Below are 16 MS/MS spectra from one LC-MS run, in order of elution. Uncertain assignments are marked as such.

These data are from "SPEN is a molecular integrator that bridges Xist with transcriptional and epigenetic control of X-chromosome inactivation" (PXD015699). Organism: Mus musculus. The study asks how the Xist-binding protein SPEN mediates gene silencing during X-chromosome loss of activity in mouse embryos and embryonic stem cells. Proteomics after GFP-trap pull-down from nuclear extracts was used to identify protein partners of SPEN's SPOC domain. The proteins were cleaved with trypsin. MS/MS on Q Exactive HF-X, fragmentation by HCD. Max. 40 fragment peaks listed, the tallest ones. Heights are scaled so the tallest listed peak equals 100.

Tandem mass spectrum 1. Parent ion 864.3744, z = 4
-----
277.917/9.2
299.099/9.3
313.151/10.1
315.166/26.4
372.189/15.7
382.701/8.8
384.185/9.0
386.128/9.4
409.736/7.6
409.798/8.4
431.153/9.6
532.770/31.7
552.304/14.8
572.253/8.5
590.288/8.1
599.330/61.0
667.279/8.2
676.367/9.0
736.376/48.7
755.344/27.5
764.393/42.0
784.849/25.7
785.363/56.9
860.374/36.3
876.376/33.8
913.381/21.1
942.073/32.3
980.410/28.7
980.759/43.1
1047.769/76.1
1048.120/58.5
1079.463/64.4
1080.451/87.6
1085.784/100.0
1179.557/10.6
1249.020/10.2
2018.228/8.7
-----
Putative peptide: SLNGGSDAQESNHPQHNGDSNEDGKDSREASSK
Posterior probability: 90%
Competing matches: nothing close
Modifications: none
Chemical formula: C133H208N48O61
Monoisotopic mass: 3453.4650 Da
Precursor error: +1.0 ppm
Species: Mus musculus
Measured neutral mass: 3453.468 Da
Peak assignments: b3 = 315.17; b4 = 372.19; y7(2+) = 382.70; y10(2+) = 532.77; y11(2+) = 590.29; y14(2+) = 755.34; y7 = 764.39; y26(3+) = 942.07; y27(3+) = 980.41; y20(2+) = 1079.46; y11 = 1179.56

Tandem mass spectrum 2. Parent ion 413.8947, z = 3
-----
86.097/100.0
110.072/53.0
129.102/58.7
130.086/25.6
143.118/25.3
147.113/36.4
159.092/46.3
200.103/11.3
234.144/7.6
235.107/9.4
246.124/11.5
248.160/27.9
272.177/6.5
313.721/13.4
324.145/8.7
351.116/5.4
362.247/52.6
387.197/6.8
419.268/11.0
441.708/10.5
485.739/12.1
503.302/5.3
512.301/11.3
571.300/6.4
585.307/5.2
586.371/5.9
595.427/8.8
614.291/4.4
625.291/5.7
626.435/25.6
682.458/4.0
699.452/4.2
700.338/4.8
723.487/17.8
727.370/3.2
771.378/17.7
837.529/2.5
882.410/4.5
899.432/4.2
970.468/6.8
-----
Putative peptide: ESGENPPLKLR
Posterior probability: 90%
Competing matches: nothing close
Modifications: none
Chemical formula: C53H90N16O18
Monoisotopic mass: 1238.6619 Da
Precursor error: +0.3 ppm
Species: Mus musculus
Measured neutral mass: 1238.662 Da
Peak assignments: imm L/I = 86.10; y5(2+) = 313.72; y6(2+) = 362.25; y7(2+) = 419.27; y9(2+) = 512.30; y5 = 626.44; y6 = 723.49; y7 = 837.53
Another precursor seems to contribute: TGLAQAEHWTK (3+, m/z 414.55): y1 = 147.11; y2 = 248.16; y4 = 571.30; y5 = 700.34; y6 = 771.38; y7 = 899.43; y8 = 970.47

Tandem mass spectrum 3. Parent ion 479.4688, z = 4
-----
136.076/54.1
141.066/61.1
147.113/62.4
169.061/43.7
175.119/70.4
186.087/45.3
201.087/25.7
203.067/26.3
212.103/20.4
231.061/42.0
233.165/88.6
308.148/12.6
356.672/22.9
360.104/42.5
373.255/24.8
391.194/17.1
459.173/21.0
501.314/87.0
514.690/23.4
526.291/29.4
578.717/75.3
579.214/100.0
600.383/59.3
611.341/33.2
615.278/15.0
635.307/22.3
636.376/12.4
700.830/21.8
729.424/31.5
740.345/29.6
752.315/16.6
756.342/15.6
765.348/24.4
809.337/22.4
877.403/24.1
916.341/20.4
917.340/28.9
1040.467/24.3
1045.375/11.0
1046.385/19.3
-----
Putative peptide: ANAEEMTKYHSDDYIK
Posterior probability: 99%
Competing matches: nothing close
Modifications: none
Chemical formula: C82H123N21O30S
Monoisotopic mass: 1913.8465 Da
Precursor error: -0.2 ppm
Species: Mus musculus
Measured neutral mass: 1913.846 Da
Peak assignments: imm Y = 136.08; y1 = 147.11; b2-NH3 = 169.06; b2 = 186.09; y15(3+) = 615.28; y10(2+) = 635.31; y11(2+) = 700.83; y6 = 740.35; y12-H2O(2+) = 756.34; y12(2+) = 765.35; y7 = 877.40; y8 = 1040.47

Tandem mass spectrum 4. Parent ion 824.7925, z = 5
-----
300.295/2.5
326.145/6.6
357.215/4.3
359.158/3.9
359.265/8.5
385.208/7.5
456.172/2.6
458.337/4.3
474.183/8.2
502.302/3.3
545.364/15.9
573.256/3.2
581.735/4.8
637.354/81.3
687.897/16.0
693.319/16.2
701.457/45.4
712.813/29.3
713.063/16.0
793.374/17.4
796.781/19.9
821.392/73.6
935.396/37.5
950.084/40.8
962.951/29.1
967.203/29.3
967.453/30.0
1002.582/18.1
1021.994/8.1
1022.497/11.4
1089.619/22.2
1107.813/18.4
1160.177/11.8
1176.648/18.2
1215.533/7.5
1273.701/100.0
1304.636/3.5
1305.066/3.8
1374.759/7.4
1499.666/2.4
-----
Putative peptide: AAIESGHDDHESHIKQNAHVDDDSHTPSSSDVGVSVIVK
Posterior probability: 90%
Competing matches: nothing close
Modifications: none
Chemical formula: C171H267N53O66
Monoisotopic mass: 4118.9166 Da
Precursor error: +2.3 ppm
Measured neutral mass: 4118.926 Da
Peak assignments: int(SHT) = 326.15; a4 = 357.22; int(PSSS) = 359.16; y3 = 359.27; b4 = 385.21; y4 = 458.34; int(PSSSD) = 474.18; y5 = 545.36; b11(2+) = 581.74; y13(2+) = 637.35; b19(3+) = 693.32; y7 = 701.46; prec-NH3(5+) = 821.39; y10 = 1002.58; y20(2+) = 1021.99; y20(2+) iso1 = 1022.50; y11 = 1089.62; y12 = 1176.65; y13 = 1273.70; b24(2+) = 1305.07; y14 = 1374.76; b14 = 1499.67

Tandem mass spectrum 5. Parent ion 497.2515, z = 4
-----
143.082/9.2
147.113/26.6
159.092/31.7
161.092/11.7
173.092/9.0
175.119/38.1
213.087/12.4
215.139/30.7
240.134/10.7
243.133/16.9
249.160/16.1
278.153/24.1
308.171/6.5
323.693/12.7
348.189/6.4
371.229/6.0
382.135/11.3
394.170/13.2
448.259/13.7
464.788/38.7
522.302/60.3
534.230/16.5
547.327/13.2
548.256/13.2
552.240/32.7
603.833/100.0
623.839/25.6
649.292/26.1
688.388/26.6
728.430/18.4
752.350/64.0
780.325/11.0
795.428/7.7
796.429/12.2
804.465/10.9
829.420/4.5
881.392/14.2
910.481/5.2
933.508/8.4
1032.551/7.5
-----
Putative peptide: VAHEDPMYDIIRENKR
Posterior probability: 90%
Competing matches: nothing close
Modifications: none
Chemical formula: C85H136N26O27S
Monoisotopic mass: 1984.9789 Da
Precursor error: -1.0 ppm
Species: Mus musculus
Measured neutral mass: 1984.977 Da
Peak assignments: y1 = 175.12; int(DP) = 213.09; b3 = 308.17; int(HED) = 382.14; y7(2+) = 464.79; y8(2+) = 522.30; b5-H2O = 534.23; b5 = 552.24; y9(2+) = 603.83; b6 = 649.29
Another precursor seems to contribute: LKEALEKEVGIMK (3+, m/z 496.62): y1 = 147.11; y2 = 278.15; b3 = 371.23; y4 = 448.26; y5 = 547.33; y7 = 804.47; y8 = 933.51

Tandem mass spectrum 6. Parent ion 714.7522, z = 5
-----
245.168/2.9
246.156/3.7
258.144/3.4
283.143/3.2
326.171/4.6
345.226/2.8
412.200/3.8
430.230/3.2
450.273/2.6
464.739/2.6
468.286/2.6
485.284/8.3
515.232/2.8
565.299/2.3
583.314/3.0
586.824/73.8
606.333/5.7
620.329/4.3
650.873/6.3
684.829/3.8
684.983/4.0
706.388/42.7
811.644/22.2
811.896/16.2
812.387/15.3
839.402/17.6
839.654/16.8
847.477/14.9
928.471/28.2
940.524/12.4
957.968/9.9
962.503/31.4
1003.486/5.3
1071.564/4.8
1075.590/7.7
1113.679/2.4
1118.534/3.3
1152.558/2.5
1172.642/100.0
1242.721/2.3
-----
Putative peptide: VVEPHKDLDSSRFFGEALEFNSHPSNSIGEPK
Posterior probability: 60%
Competing matches: nothing close
Measured neutral mass: 3568.725 Da
Peak assignments: y4 = 430.23; y9(2+) = 464.74; y9 = 928.47; b17(2+) = 957.97; y27(3+) = 1003.49; y11 = 1152.56
Another precursor seems to contribute: EKPIDLQNFGLR (2+, m/z 715.39): b2 = 258.14; y3 = 345.23; y5 = 606.33; y7 = 847.48; y8 = 962.50; y9 = 1075.59; y10 = 1172.64

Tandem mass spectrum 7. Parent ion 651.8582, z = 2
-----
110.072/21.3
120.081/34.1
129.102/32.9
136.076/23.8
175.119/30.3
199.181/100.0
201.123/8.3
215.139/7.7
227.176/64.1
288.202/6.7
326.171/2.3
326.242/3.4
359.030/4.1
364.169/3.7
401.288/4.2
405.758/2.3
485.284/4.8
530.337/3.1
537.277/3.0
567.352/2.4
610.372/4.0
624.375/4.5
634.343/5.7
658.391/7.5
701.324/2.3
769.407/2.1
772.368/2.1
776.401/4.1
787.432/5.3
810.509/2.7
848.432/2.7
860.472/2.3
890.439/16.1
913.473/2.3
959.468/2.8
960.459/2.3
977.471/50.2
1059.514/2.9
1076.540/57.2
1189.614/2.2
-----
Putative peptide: LIVSCEQEILR
Posterior probability: 99%
Competing matches: nothing close
Modifications: none
Chemical formula: C56H99N15O18S
Monoisotopic mass: 1301.7013 Da
Precursor error: +0.4 ppm
Species: Mus musculus
Measured neutral mass: 1301.702 Da
Peak assignments: y1 = 175.12; a2 = 199.18; b2 = 227.18; y2 = 288.20; b3 = 326.24; y3 = 401.29; y5 = 658.39; y6 = 787.43; y7 = 890.44; y8-H2O = 959.47; y8 = 977.47; y9-NH3 = 1059.51; y9 = 1076.54; y10 = 1189.61

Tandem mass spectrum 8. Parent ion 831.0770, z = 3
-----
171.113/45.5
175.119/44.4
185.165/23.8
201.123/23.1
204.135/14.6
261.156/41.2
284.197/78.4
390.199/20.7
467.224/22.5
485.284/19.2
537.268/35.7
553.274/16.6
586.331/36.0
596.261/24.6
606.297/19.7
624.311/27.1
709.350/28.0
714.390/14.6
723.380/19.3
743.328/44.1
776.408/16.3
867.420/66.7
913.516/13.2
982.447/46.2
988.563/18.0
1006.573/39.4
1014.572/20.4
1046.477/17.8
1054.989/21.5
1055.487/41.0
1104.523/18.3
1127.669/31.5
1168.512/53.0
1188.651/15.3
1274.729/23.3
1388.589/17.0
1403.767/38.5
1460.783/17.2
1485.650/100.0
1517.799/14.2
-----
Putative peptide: GILVASGGHTLPGYGEDGTLEYER
Posterior probability: 99%
Competing matches: nothing close
Modifications: none
Chemical formula: C109H167N29O38
Monoisotopic mass: 2490.2027 Da
Precursor error: +2.6 ppm
Species: Mus musculus
Measured neutral mass: 2490.209 Da
Peak assignments: b2 = 171.11; y1 = 175.12; b3 = 284.20; y3 = 467.22; y5 = 709.35; y13(2+) = 743.33; y7 = 867.42; y8 = 982.45; b11-H2O = 988.56; b11 = 1006.57; y20(2+) = 1054.99; y20(2+) iso1 = 1055.49; y21(2+) = 1104.52; y10 = 1168.51; y12 = 1388.59; y13 = 1485.65

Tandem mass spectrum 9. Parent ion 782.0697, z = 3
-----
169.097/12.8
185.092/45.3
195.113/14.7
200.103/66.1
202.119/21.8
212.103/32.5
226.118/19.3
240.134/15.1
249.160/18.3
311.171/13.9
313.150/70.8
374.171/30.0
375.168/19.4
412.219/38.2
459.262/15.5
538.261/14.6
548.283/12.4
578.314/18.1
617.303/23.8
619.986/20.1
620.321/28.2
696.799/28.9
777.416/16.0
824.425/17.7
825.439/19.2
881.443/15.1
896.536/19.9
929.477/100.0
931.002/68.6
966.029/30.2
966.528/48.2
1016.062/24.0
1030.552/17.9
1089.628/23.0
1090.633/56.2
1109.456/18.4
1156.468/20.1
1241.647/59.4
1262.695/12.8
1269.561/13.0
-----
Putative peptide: (pyro)-QVYIPNYNKPNPNQISASSVK
Posterior probability: 90%
Competing matches: nothing close
Modifications: cyclisation to pyroglutamate on the N-terminus
Chemical formula: C105H162N28O33
Monoisotopic mass: 2343.1859 Da
Precursor error: +0.6 ppm
Species: Mus musculus
Measured neutral mass: 2343.187 Da
Peak assignments: b3 = 374.17; y6 = 578.31; y17(2+) = 929.48; y10 = 1030.55; y12 = 1241.65

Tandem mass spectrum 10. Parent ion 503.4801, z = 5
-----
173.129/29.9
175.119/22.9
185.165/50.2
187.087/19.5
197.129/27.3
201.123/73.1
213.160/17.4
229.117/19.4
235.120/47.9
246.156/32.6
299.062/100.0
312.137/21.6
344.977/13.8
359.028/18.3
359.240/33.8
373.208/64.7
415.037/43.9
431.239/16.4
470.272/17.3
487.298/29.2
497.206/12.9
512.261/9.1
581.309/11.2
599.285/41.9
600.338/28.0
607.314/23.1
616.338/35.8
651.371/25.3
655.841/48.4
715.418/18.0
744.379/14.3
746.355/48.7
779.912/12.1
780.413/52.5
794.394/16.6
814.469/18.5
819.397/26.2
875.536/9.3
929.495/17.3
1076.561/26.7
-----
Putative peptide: LVSLVDHLHLEKDEAVVEQIAR
Posterior probability: 90%
Competing matches: nothing close
Modifications: none
Chemical formula: C111H185N31O35
Monoisotopic mass: 2512.3649 Da
Precursor error: -0.3 ppm
Species: Mus musculus
Measured neutral mass: 2512.364 Da
Peak assignments: y1 = 175.12; a2 = 185.17; b2 = 213.16; y2 = 246.16; y3 = 359.24; y4-NH3 = 470.27; y4 = 487.30; b16(3+) = 600.34; y5 = 616.34; y6 = 715.42; b21(3+) = 780.41; y7 = 814.47

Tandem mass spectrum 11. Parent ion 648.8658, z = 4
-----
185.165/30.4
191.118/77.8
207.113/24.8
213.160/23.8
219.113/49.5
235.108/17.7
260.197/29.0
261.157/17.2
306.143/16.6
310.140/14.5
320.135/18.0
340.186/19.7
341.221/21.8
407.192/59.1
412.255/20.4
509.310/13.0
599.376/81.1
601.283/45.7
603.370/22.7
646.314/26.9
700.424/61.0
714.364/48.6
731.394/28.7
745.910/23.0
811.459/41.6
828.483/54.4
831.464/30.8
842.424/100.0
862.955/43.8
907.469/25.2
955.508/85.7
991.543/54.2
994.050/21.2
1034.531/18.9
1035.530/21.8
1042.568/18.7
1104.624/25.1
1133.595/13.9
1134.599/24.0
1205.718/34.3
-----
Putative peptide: VLQAPPPDIGNGEVPKELVELHLK
Posterior probability: 90%
Competing matches: nothing close
Modifications: none
Chemical formula: C118H194N30O35
Monoisotopic mass: 2591.4323 Da
Precursor error: +0.7 ppm
Species: Mus musculus
Measured neutral mass: 2591.434 Da
Peak assignments: a2 = 185.17; b2 = 213.16; y2 = 260.20; int(PPD) = 310.14; b3 = 341.22; int(PPPD) = 407.19; b4 = 412.26; b5 = 509.31; y10(2+) = 603.37; y15(2+) = 831.46; b17-NH3(2+) = 862.96; y18(2+) = 994.05; y19(2+) = 1042.57; y10 = 1205.72
Another precursor seems to contribute: KLDEDLQLYQTPLELK (3+, m/z 649.35): y5 = 599.38; b5 = 601.28; y6 = 700.42; b6 = 714.36; y7 = 828.48; b7 = 842.42; b8 = 955.51; y8 = 991.54; y9 = 1104.62

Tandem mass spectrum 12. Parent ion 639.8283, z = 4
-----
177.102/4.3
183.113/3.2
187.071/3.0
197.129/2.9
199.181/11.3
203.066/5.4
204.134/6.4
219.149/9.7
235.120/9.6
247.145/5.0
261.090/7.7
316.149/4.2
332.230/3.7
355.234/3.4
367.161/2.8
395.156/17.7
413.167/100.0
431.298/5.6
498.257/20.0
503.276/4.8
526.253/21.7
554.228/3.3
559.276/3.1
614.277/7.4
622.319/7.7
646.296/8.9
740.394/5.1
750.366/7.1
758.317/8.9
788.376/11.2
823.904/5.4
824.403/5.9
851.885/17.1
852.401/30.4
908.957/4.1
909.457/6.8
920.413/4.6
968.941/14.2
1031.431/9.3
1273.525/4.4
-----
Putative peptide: LIQAGEQLGFDYGERFWDVKGK
Posterior probability: 90%
Competing matches: nothing close
Modifications: none
Chemical formula: C118H174N30O34
Monoisotopic mass: 2555.2809 Da
Precursor error: +1.3 ppm
Species: Mus musculus
Measured neutral mass: 2555.284 Da
Peak assignments: a2 = 199.18; y2 = 204.13; y3 = 332.23; b3 = 355.23; y4 = 431.30; b7 = 740.39; y12(2+) = 750.37; y13(2+) = 823.90; y13(2+) iso1 = 824.40; y15(2+) = 908.96; y15(2+) iso1 = 909.46

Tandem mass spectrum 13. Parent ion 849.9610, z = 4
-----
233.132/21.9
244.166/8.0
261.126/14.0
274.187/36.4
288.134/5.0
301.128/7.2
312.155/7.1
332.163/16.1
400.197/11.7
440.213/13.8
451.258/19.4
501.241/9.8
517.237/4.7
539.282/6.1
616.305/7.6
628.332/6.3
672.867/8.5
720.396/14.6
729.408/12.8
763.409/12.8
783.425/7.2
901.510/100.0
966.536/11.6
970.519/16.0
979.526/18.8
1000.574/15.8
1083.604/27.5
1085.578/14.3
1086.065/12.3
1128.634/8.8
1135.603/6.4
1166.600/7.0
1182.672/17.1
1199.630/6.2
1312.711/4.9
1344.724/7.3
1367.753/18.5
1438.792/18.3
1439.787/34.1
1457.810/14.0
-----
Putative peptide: VNWTPEVNKEHLVQGLLPDVQVPTSVKDVR
Posterior probability: 90%
Competing matches: nothing close
Modifications: none
Chemical formula: C152H246N42O46
Monoisotopic mass: 3395.8201 Da
Precursor error: -1.5 ppm
Species: Mus musculus
Measured neutral mass: 3395.815 Da
Peak assignments: y2 = 274.19; int(WT) = 288.13; int(NW) = 301.13; int(PDV) = 312.16; b3 = 400.20; int(PEVN) = 440.21; y8(2+) = 451.26; b4 = 501.24; int(PDVQV) = 539.28; int(PTSVKD) = 628.33; y13(2+) = 720.40; y8 = 901.51; b17-H2O(2+) = 970.52; b17(2+) = 979.53; y9 = 1000.57; b19(2+) = 1085.58; y10 = 1128.63; y13 = 1439.79

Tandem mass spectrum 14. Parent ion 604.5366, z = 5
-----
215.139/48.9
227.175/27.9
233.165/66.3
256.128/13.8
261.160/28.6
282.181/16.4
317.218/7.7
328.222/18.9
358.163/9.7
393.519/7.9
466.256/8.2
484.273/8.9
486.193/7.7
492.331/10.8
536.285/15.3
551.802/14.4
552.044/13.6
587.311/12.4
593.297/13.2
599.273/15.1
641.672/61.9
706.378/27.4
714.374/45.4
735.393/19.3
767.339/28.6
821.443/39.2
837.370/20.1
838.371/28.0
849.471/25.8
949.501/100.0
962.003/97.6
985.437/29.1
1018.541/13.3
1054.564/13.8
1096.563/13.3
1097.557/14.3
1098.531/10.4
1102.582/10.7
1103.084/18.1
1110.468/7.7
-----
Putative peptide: TLLISSLSPALPAEHLEDRLFHQFKR
Posterior probability: 60%
Competing matches: nothing close
Measured neutral mass: 3017.647 Da
Peak assignments: b2 = 215.14; int(SPA) = 256.13; int(PAL) = 282.18; b3 = 328.22; y15(3+) = 641.67; y18(3+) = 735.39; y15(2+) = 962.00; y16(2+) = 1018.54; y18(2+) = 1102.58; y18(2+) iso1 = 1103.08
Another precursor seems to contribute: NENQLIIFADDTYPR (3+, m/z 603.63): b4 = 486.19; y4 = 536.29; b5 = 599.27; y7 = 837.37

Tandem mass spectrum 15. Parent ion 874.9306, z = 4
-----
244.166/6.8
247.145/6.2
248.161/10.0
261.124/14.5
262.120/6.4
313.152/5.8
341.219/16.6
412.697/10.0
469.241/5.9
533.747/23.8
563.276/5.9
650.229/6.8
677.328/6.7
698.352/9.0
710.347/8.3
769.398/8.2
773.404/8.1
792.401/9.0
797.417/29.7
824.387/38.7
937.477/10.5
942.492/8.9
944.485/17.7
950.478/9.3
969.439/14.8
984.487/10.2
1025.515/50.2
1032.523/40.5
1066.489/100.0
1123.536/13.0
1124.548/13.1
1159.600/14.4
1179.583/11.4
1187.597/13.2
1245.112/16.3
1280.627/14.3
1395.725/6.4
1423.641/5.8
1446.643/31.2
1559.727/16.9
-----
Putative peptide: QRFMFNIADGGFTELHSLWQNEERAATVTK
Posterior probability: 90%
Competing matches: nothing close
Modifications: none
Chemical formula: C155H234N44O47S
Monoisotopic mass: 3495.6994 Da
Precursor error: -1.7 ppm
Species: Mus musculus
Measured neutral mass: 3495.693 Da
Peak assignments: y2 = 248.16; int(GGF) = 262.12; b6(2+) = 412.70; b7(2+) = 469.24; b4 = 563.28; b5 = 710.35; y13(2+) = 773.40; b6 = 824.39; b7 = 937.48; b9 = 1123.54; b9 iso1 = 1124.55; y21(2+) = 1187.60; y22(2+) = 1245.11; y23(2+) = 1280.63
Another precursor seems to contribute: SERPDLVFEEEDLPYEEEIMR (3+, m/z 875.74): y5 = 677.33; b6 = 698.35; b7 = 797.42; b8 = 944.49; y7 = 969.44; y8 = 1066.49; y11 = 1423.64; b12 = 1446.64; b13 = 1559.73

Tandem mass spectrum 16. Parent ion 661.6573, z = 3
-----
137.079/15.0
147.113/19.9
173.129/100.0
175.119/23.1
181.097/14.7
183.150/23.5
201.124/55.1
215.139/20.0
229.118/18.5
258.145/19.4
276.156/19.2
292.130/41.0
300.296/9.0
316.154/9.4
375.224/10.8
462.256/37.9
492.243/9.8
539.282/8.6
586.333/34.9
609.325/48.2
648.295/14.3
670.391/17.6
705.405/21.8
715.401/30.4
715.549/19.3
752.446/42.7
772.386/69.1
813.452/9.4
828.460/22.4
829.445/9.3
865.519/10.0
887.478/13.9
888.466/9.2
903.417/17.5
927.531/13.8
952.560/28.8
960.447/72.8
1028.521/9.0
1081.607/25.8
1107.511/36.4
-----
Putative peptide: SIYQSSPLFGMYFSVEK
Posterior probability: 99%
Competing matches: nothing close
Modifications: none
Chemical formula: C93H135N19O27S
Monoisotopic mass: 1981.9496 Da
Precursor error: +0.3 ppm
Species: Mus musculus
Measured neutral mass: 1981.950 Da
Peak assignments: y1 = 147.11; a2 = 173.13; b2 = 201.12; int(VE) = 229.12; y2-H2O = 258.15; y2 = 276.16; int(YQ) = 292.13; y3 = 375.22; y4 = 462.26; b4 = 492.24; y5 = 609.33; b6-H2O = 648.30; y6 = 772.39; y7 = 903.42; y8 = 960.45; y9 = 1107.51